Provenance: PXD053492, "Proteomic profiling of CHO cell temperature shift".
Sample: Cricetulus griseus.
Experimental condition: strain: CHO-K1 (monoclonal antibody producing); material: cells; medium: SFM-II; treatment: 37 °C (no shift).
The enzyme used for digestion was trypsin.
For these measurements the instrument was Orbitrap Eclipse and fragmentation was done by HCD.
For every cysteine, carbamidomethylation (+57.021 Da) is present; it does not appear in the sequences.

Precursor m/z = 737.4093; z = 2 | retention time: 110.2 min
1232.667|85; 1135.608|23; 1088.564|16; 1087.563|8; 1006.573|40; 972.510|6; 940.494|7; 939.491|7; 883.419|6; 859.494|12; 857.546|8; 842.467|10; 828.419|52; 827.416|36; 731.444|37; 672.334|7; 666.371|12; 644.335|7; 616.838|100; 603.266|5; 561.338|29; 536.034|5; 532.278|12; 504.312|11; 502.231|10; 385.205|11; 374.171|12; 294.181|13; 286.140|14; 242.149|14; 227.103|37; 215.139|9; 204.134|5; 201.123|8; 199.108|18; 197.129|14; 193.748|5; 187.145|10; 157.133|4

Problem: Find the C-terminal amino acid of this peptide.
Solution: Lysine (K).

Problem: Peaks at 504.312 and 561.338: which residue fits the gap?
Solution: Delta = 57.026; match: glycine (G) (residue mass 57.021).

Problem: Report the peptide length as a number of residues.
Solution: 14 residues.

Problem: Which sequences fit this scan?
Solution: AAVPEFQGLGPLFK [near certain, 99%]

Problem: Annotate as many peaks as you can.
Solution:
197.129: VP internal
199.108: PE-CO internal
227.103: PE internal
242.149: b3
294.181: y2
374.171: PEF internal
502.231: PEFQ internal
504.312: y4
561.338: y5
616.838: y11(2+)
666.371: y12(2+)
672.334: PEFQGL internal
731.444: y7
842.467: y8-NH3
859.494: y8
1006.573: y9
1135.608: y10
1232.667: y11

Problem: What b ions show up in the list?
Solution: b3.

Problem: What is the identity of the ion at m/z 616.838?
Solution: That peak, m/z 616.838, is y11(2+): the last 11 residues (PEFQGLGPLFK), charge 2+.